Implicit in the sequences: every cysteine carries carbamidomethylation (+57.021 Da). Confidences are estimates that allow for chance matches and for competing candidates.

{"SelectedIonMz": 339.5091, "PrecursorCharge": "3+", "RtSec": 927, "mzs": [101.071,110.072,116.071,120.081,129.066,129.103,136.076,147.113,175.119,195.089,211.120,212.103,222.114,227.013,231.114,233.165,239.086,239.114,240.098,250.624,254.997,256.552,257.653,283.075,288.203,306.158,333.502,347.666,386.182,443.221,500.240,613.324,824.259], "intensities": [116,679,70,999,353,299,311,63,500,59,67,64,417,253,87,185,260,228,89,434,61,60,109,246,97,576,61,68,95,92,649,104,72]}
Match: QQFLGHMR
Chance of being right: 99%
Formula: C44H69N15O11S
Mass error: +3.2 ppm
Intensity explained: 66%
Protein match: Aspartyl/asparaginyl beta-hydroxylase (ASPH, Q12797)
Position in protein: 430-437
Protein's organism: Homo sapiens
Observed mass: 1015.505 Da
Residues whose order the peaks leave open: Q1-F3
Peak assignments: 175.119: y(1)+; 306.158: y(2)+; 443.221: y(3)+; 222.114: y(3)++; 500.240: y(4)+; 250.624: y(4)++; 613.324: y(5)+; 239.114: b(2)-H2O+; 240.098: b(2)-NH3+; 386.182: b(3)-H2O+; 347.666: b(6)-NH3++; 101.071: a(1)+; 333.502: precursor-H2O+++; 195.089: internal GH; 110.072: imm H; 120.081: imm F

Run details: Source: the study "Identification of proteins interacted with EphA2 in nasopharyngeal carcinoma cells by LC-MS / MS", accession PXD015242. Origin (species): Homo sapiens. The study sought proteins that interact with the receptor tyrosine kinase EphA2 in nasopharyngeal carcinoma cells. EphA2 complexes were co-immunoprecipitated from 5-8F cell lysates, resolved by SDS-PAGE, and the whole lane was cut into bands of different molecular weight; each band was analysed by LC-MS/MS in three replicates. Experimental condition: strain: 5-8F nasopharyngeal carcinoma cell line; material: cell lysate; health: nasopharyngeal carcinoma; extract: anti-EphA2 co-immunoprecipitate, SDS-PAGE in-gel tryptic digest. Enzyme: trypsin. Instrument: Q Exactive (fragmentation by HCD).